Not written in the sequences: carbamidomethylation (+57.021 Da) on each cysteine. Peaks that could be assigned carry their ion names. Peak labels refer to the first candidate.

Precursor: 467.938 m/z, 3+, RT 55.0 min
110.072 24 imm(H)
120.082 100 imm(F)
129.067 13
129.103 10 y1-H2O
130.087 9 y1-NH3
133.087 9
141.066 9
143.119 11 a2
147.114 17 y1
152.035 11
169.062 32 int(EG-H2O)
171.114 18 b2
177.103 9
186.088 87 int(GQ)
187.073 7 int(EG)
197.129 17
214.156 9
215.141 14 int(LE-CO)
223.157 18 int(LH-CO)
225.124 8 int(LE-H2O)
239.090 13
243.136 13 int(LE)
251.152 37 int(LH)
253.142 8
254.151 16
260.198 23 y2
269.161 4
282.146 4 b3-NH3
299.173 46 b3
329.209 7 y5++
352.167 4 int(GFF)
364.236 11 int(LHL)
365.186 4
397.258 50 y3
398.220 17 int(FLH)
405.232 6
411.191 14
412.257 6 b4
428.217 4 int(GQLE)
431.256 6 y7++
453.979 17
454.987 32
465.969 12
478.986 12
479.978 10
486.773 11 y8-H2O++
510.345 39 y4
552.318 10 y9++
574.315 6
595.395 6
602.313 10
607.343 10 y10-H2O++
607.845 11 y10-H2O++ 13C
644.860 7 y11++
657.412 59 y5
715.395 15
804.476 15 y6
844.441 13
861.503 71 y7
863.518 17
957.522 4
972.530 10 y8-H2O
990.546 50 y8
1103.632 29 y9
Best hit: IGQLEGFFLHLK (prob. 0.99)
Calculated mass: 1400.7816 Da
Explained intensity: 75%
Bonds covered: 11 of 11
Taxon: Homo sapiens
Precursor neutral mass: 1400.792 Da
Residues the ladder does not order: none

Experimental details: The sample comes from Homo sapiens. Fragmentation | HCD.